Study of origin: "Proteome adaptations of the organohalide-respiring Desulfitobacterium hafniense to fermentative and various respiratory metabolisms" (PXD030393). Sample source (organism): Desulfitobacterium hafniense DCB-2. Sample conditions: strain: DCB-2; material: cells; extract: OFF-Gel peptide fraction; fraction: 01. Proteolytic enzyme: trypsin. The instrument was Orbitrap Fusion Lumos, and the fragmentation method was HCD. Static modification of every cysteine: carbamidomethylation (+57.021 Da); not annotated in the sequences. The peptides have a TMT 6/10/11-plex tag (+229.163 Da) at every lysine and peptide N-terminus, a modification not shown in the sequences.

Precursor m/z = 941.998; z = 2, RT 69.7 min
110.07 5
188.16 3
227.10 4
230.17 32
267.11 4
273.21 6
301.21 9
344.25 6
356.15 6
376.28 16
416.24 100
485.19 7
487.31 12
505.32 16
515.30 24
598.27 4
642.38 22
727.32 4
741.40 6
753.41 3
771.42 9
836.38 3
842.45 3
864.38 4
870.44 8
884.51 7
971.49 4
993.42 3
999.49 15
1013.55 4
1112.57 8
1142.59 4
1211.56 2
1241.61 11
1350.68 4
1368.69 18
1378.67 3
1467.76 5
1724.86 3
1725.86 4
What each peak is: 376.28 -> y1 +K; 505.32 -> y2 +E; 642.38 -> y3 +H; 771.42 -> y4 +E; 884.51 -> y5 +L; 1013.55 -> y6 +E; 1142.59 -> y7 +E; 1368.69 -> y9 +PE; 1467.76 -> y10 +V; 301.21 -> b1 +A; 416.24 -> b2 +D; 515.30 -> b3 +V; 741.40 -> b5 +PE; 870.44 -> b6 +E; 999.49 -> b7 +E; 1112.57 -> b8 +L; 1241.61 -> b9 +E; 1378.67 -> b10 +H; 753.41 -> y4-H2O; 1350.68 -> y9-H2O; 273.21 -> a1; 487.31 -> a3; 842.45 -> a6; 971.49 -> a7; 227.10 -> internal-PE; 267.11 -> internal-EH; 356.15 -> internal-PEE; 485.19 -> internal-PEEE; 598.27 -> internal-PEEEL; 727.32 -> internal-PEEELE; 110.07 -> immonium H; 230.17 -> tag ion
Call: ADVPEEELEHEK (99%)
Molecular formula: C76[13C]8H133N17[15N]2O29; Intensity explained: 93%; Bond coverage: 10 of 11; Precursor neutral mass: 1881.981 Da; Residues whose order the peaks leave open: P4-E5